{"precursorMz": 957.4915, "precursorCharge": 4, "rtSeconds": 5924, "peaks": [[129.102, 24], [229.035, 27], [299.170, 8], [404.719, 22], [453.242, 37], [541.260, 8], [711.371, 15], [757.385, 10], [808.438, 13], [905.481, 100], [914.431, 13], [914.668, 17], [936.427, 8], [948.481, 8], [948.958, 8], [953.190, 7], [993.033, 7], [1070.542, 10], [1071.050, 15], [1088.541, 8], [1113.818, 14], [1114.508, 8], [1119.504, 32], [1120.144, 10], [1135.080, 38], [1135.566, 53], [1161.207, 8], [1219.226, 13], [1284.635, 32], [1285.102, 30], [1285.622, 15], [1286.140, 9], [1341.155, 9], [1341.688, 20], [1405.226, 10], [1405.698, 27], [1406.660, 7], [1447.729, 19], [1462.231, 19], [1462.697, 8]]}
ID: KFSSDRTITEYAREIWGVEPSDLQIPPPNIPRD
Assignment confidence: tentative, 60%
Precursor neutral mass: 3825.937 Da
Ions assigned: 711.371 (y6) | 808.438 (y7) | 404.719 (y7^2) | 905.481 (y8) | 453.242 (y8^2) | 1070.542 (b18^2) | 1135.080 (b19^2) | 1284.635 (b22^2) | 1341.155 (b23^2) | 541.260 (int(PSDLQ)) | 1071.050 (b18^2 M+1)

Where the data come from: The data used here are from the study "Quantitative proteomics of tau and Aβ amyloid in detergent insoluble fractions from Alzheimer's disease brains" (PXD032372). Source species: Homo sapiens. The sample: material: frontal cortex; clinical group: Alzheimer's disease. The digest was prepared with Lys-N. Spectra were recorded on Orbitrap Eclipse using HCD fragmentation.